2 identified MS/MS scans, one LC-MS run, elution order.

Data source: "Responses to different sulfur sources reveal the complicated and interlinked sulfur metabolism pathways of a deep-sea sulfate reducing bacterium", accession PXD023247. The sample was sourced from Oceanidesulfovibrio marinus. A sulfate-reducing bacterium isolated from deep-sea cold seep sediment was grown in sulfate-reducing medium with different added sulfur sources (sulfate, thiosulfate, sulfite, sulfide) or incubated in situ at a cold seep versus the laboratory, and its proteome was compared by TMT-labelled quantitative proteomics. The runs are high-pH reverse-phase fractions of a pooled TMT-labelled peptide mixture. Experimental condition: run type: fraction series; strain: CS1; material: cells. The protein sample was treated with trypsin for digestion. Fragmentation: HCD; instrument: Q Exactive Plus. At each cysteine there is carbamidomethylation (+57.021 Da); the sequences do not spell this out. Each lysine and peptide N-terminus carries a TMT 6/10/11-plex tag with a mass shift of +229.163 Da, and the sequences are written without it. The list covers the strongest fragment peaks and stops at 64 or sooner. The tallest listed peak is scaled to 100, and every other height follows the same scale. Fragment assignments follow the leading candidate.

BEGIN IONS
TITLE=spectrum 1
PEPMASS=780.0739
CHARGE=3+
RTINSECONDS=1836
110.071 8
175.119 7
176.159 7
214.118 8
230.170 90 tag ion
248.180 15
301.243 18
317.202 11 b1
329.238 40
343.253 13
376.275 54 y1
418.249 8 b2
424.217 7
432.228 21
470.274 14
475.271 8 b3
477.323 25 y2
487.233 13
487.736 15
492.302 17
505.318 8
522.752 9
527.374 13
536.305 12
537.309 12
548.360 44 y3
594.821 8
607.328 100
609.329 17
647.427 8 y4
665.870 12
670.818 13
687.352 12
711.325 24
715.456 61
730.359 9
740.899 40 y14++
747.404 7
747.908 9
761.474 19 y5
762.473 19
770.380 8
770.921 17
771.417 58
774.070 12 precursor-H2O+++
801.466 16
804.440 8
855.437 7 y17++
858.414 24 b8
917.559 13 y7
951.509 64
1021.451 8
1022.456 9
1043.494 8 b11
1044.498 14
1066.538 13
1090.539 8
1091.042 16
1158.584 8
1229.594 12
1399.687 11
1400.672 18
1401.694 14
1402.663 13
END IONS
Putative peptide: STGPGGGDGGALGADGVNVATK plus a sodium ion in place of a proton (+21.982 Da), site not determined (fairly confident, 90%)
Protein match: Outer membrane homotrimeric porin (DQK91_00960, A0A6P1ZL49)

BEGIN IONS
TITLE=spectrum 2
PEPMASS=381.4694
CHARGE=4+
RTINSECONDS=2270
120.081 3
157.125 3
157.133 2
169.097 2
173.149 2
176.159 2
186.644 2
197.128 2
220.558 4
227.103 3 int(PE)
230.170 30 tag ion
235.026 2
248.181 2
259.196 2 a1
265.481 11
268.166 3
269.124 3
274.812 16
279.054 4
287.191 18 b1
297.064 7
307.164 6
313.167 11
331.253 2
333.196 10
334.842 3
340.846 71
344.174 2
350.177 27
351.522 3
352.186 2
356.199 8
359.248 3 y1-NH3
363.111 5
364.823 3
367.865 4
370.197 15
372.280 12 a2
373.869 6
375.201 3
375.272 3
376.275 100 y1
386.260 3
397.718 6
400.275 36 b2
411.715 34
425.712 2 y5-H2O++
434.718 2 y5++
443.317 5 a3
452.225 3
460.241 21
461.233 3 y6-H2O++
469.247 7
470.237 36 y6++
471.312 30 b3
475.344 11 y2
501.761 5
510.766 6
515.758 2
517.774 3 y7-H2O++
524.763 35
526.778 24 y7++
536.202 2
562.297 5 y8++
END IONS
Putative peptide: GLALAEPEVK and a calcium ion in place of two protons (+37.947 Da), position not fixed by the fragments (fairly confident, 90%)
Protein match: Adenylyl-sulfate reductase subunit alpha (DQK91_00230, A0A6P1ZPA3)